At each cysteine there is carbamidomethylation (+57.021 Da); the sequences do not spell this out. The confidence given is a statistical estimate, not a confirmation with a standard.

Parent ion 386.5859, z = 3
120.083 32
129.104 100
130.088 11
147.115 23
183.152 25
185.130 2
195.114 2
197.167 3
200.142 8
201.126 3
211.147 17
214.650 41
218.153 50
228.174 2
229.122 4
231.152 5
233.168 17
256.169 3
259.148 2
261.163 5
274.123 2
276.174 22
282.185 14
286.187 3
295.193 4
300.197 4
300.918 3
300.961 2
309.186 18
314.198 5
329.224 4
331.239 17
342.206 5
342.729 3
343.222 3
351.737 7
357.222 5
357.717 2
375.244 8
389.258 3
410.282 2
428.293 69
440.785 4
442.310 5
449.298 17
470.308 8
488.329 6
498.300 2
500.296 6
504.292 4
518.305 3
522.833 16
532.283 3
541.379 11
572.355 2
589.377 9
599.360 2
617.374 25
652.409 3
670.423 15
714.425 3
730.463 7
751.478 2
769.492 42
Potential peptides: {"LFKVELPIAK": "moderate, 75%", "LFKVELPLAK": "very weak, 25%"}
Peak identities (first sequence):
147.115 → y1
218.153 → y2
331.239 → y3
428.293 → y4
214.650 → y4++
541.379 → y5
670.423 → y6
769.492 → y7
449.298 → y8++
522.833 → y9++
261.163 → b2
389.258 → b3
488.329 → b4
617.374 → b5
730.463 → b6
129.104 → y1-H2O
130.088 → y1-NH3
200.142 → y2-H2O
201.126 → y2-NH3
410.282 → y4-H2O
652.409 → y6-H2O
751.478 → y7-H2O
440.785 → y8-NH3++
599.360 → b5-H2O
357.222 → b6-NH3++
233.168 → a2
589.377 → a5
183.152 → int(LP-CO)
185.130 → int(IA)
211.147 → int(LP)
228.174 → int(KV)
229.122 → int(VE)
276.174 → int(FK)
282.185 → int(PIA)
342.206 → int(VEL)
375.244 → int(FKV)
504.292 → int(FKVE)
120.083 → imm. F

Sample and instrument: The sample: material: bacterial cells; medium: meat simulation medium; time: exponential growth phase. The protease here was trypsin. Acquired on Q Exactive HF-X with HCD.